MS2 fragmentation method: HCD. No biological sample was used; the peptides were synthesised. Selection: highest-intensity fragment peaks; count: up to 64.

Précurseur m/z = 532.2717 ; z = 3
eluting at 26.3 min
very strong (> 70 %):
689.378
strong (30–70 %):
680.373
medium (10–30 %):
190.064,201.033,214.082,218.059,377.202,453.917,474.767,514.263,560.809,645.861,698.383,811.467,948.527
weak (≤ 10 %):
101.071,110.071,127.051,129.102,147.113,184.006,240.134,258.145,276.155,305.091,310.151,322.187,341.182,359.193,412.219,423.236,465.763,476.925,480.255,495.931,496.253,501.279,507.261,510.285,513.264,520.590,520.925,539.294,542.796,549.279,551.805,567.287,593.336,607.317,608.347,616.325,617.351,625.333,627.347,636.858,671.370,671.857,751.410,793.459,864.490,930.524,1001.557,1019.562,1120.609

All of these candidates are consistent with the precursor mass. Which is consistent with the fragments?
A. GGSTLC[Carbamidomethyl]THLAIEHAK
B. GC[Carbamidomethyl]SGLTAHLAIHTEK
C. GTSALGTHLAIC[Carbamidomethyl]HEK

Answer: B, GC[Carbamidomethyl]SGLTAHLAIHTEK. A count of matched b and y ions gives 3 for A, 18 for B and 2 for C.

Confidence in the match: near certain
Fragment annotation:
y13^2+ 689.378
y6-H2O 680.373
y12^2+ 645.861
y10^2+ 560.809
b2 218.059
y6 698.383
y7 811.467
y8^2+ 474.767
y8 948.527
y4 514.263
a2 190.064
y3 377.202
y11^2+ 617.351
y9^2+ 510.285
immonium H 110.071
y9 1019.562
y2-H2O 258.145
y10-H2O^2+ 551.805
y5 627.347
y1 147.113
y12-H2O^2+ 636.858
y9-H2O 1001.557
y2 276.155
y4-H2O 496.253
y14^3+ 513.264
y3-H2O 359.193
y10 1120.609
y1-H2O 129.102
y9-H2O^2+ 501.279
y6-NH3^2+ 341.182
y11-H2O^2+ 608.347
internal TAH 310.151
y8-H2O^2+ 465.763
internal LTAH 423.236
b3 305.091
y7-H2O 793.459
internal AHL 322.187